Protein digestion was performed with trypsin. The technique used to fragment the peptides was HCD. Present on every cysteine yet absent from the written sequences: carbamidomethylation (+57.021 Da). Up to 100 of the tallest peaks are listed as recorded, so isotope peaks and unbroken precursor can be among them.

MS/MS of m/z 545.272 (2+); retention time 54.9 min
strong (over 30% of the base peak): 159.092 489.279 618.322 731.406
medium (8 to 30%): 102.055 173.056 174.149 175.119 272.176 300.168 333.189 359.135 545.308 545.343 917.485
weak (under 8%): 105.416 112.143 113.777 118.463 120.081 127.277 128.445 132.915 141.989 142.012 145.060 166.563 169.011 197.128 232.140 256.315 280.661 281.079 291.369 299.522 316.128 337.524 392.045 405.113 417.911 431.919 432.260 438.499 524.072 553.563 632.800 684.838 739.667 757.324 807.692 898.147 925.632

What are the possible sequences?
[+43.0058]-EWIEGVTGR (confidence 0.99)

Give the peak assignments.
102.055 [Imm-E]; 145.060 [a1]; 159.092 [Imm-W]; 173.056 [b1]; 175.119 [y1]; 232.140 [y2]; 272.176 [internal-WI-CO]; 300.168 [internal-WI]; 333.189 [y3]; 359.135 [b2]; 432.260 [y4]; 489.279 [y5]; 618.322 [y6]; 731.406 [y7]; 917.485 [y8]

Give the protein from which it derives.
Calponin-1 (CNN1, P51911), residues 36 to 44.

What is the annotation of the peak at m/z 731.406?
You are looking at y7 at m/z 731.406, which corresponds to the last 7 residues (IEGVTGR), charge 1+.